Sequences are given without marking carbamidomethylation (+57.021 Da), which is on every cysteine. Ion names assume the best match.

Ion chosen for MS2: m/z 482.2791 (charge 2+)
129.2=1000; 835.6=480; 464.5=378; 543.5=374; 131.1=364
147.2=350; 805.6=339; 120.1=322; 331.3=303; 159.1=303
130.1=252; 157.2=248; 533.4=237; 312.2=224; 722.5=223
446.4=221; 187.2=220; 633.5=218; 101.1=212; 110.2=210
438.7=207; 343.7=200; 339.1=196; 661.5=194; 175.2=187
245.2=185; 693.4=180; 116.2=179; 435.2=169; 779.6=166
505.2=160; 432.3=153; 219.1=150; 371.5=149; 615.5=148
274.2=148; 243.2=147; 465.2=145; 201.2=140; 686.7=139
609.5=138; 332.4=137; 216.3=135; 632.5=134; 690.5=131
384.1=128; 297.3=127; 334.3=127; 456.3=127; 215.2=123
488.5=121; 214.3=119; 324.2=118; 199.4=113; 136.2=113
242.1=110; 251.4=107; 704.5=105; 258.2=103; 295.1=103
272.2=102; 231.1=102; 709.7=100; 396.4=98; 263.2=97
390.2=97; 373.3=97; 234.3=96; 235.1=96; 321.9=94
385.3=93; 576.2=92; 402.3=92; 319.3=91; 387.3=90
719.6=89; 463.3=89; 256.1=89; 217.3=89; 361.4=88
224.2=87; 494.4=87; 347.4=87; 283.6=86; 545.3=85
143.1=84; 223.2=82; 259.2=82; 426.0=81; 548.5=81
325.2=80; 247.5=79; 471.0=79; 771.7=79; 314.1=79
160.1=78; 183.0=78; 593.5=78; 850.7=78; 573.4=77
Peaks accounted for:
147.2,y1+ +K
331.3,y3+ +AL
446.4,y4+ +D
593.5,y5+ +F
722.5,y6+ +E
835.6,y7+ +L
371.5,b3+ +KLE
633.5,b5+ +FD
704.5,b6+ +A
129.2,y1-H2O+
314.1,y3-NH3+
615.5,b5-H2O+
101.1,a1+
214.3,a2+
120.1,F immonium
Putative IDs:
- KLEFDALK (confident, 99%)
Modified residues: none
Elemental formula: C45H74N10O13
Monoisotopic mass: 962.5437 Da
Explained intensity: 25%
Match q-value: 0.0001
Neutral mass: 962.544 Da
Stretches of unproven order: none

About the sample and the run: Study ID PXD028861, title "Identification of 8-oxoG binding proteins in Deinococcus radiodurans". Sample from Deinococcus radiodurans R1 = ATCC 13939 = DSM 20539. The study searches for proteins in Deinococcus radiodurans that preferentially bind RNA carrying the oxidative lesion 8-oxoG. Whole-cell lysates were pulled down with biotinylated RNA oligonucleotides carrying 8-oxoG or unmodified guanine, and the bound proteins were identified by LC-MS/MS and compared between the two baits. The sample: strain: R1 (ATCC 13939); material: whole-cell lysate; genotype: wild type; treatment: 8-oxoG-modified RNA bait; medium: TGY; time: harvested at OD600 0.8; extract: RNA affinity pull-down eluate. Proteolytic enzyme: trypsin. Method used for fragmentation: HCD. Fragment m/z values are accurate only to about 0.5.